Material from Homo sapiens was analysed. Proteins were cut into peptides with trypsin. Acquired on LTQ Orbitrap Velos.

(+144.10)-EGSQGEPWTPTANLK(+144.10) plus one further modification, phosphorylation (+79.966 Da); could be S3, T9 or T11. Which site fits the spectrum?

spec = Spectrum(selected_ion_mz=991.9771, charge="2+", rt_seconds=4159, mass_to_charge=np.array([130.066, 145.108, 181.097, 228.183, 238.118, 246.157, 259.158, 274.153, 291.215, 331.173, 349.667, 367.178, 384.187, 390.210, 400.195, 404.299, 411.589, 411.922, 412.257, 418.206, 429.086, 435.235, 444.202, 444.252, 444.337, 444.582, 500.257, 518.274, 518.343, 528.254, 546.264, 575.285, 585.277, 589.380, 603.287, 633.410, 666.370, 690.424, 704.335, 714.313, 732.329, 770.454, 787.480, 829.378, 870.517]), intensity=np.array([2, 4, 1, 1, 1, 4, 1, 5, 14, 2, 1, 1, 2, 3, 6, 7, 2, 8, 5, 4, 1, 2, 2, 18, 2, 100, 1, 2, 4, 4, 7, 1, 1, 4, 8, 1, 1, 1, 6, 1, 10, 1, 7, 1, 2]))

The modification is placed on T9, which gives (+144.10)-EGSQGEPWT(+79.97)PTANLK(+144.10). Fits T9, not T11: y(5) at 690.424 and y(6) at 787.480. T9 fits b(4) at 546.264, b(5) at 603.287 and b(6) at 732.329; the alternative, S3, fails to.

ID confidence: confident, 99%
What each peak is: a(1) at 246.157, b(1) at 274.153, y(1) at 291.215, b(2) at 331.173, internal PTAN at 384.187, a(3) at 390.210, b(3)-H2O at 400.195, y(2) at 404.299, b(3) at 418.206, a(4) at 518.274, y(3) at 518.343, b(4)-H2O at 528.254, b(4) at 546.264, b(5)-H2O at 585.277, y(4) at 589.380, b(5) at 603.287, y(5) at 690.424, a(6) at 704.335, b(6)-H2O at 714.313, b(6) at 732.329, y(6)-NH3 at 770.454, y(6) at 787.480, b(7) at 829.378, y(7)-H3PO4 at 870.517